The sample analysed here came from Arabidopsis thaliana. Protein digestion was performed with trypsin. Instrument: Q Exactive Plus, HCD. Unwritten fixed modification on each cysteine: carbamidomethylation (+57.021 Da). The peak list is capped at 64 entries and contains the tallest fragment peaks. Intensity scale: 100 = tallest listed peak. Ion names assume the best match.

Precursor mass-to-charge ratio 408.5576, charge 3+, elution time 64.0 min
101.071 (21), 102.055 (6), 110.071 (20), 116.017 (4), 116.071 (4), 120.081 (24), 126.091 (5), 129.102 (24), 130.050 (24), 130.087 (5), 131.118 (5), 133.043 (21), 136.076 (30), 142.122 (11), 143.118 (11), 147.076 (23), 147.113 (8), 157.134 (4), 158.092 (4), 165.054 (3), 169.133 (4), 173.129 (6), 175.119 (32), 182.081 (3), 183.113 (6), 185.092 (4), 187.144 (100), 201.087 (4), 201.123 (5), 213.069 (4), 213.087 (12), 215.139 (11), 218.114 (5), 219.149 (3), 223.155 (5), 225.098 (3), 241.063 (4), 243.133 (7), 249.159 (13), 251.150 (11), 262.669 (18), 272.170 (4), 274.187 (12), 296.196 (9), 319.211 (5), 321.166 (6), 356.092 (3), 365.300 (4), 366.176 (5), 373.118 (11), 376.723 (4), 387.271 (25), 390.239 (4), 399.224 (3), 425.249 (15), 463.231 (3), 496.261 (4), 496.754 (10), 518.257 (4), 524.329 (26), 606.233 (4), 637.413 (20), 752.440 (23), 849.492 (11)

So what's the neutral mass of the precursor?
It is 1222.651 Da, since (m/z − 1.00728) × 3 gives that value.

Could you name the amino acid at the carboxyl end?
Arginine, R.

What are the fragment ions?
175.119: y1 +R
274.187: y2 +V
387.271: y3 +I
524.329: y4 +H
262.669: y4++
637.413: y5 +L
319.211: y5++
752.440: y6 +D
376.723: y6++
849.492: y7 +P
425.249: y7++
215.139: b2 +TI
158.092: y1-NH3
496.261: y8-H2O++
496.754: y8-NH3++
187.144: a2
185.092: internal PD-CO
213.087: internal PD
223.155: internal LH-CO
251.150: internal LH
366.176: internal DLH
373.118: internal CPD
463.231: internal PDLH
110.071: imm H
133.043: imm C(cam)

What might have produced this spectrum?
TICPDLHIVR
Certainty: 0.99
Runners-up: none in contention

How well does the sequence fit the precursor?
With a calculated m/z of 408.5570, the error comes to +1.4 ppm.

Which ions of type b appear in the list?
b2.

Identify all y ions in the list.
y1, y2, y3, y4, y5, y6 and y7.

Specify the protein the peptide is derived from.
Vacuolar protein sorting-associated protein 29 (VPS29, Q9STT2), residues 52 to 61.